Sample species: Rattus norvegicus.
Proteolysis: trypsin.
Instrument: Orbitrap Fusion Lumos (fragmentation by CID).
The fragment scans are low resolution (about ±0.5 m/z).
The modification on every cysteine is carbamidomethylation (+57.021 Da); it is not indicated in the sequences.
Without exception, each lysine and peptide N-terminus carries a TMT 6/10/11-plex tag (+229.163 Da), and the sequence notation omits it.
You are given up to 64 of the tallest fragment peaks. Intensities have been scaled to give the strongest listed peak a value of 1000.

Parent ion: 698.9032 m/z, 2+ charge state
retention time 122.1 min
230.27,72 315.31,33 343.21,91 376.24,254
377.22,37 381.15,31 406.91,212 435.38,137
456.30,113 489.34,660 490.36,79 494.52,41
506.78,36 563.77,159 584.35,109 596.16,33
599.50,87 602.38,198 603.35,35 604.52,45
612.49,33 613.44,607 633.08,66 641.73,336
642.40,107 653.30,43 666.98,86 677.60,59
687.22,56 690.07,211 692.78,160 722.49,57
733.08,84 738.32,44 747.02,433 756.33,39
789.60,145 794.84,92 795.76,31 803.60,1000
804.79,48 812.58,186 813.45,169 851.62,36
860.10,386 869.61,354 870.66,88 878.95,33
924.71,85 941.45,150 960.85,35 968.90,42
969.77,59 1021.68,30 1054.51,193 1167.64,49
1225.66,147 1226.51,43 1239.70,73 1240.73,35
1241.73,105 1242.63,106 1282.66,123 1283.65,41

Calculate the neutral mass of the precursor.
Computed: 1395.792 Da. Method: (m/z − 1.00728) × 2.

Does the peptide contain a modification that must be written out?
Nope.

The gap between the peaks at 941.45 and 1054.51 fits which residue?
A gap of 113.06 fits leucine or isoleucine (L/I), residue mass 113.08.

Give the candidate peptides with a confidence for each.
* ILQGCYGK	99%

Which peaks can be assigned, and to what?
a(1)+ = 315.31 | b(1)+ = 343.21 | y(1)+ = 376.24 | y(1)+ M+1 = 377.22 | b(2)+ = 456.30 | b(3)+ = 584.35 | a(4)+ = 613.44 | precursor-H2O++ = 690.07 | y(4)-H2O+ = 738.32 | y(4)+ = 756.33 | y(6)+ = 941.45 | y(7)+ = 1054.51

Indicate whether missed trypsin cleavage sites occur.
No, none.